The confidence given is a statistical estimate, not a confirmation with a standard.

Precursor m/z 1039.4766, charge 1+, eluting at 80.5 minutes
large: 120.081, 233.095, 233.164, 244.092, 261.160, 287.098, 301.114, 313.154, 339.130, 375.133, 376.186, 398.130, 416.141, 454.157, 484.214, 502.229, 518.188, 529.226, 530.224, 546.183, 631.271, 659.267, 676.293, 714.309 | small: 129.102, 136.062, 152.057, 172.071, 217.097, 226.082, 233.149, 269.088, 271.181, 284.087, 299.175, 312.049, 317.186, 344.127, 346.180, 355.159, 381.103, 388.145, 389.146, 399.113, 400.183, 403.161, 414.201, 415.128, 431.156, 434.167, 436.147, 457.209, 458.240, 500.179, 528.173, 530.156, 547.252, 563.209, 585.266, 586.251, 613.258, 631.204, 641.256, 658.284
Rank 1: FLDGNEMTL (0.99)
PTMs: none
Calculated mass: 1038.4692 Da
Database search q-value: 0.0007
From protein: Chloride intracellular channel protein 4 (CLIC4, Q9Y696)
Protein positions: 178-186
Protein's organism: Homo sapiens
Assigned peaks: 120.081 imm. F | 233.149 y2 | 233.164 a2 | 261.160 b2 | 287.098 int(DGN) | 301.114 int(GNE) | 346.180 y3-H2O | 375.133 int(NEM) | 376.186 b3 | 400.183 int(LDGN) | 416.141 int(DGNE) | 530.224 b5-NH3 | 547.252 b5 | 658.284 b6-H2O | 659.267 b6-NH3 | 676.293 b6

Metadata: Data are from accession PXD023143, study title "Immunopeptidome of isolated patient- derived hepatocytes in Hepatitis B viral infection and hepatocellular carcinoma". The sample derives from Homo sapiens. The sample: extract: HLA-I bound peptides (immunoprecipitation). The peptides went into the measurement without being digested by a protease. Data were collected with HCD fragmentation on Orbitrap Fusion Lumos.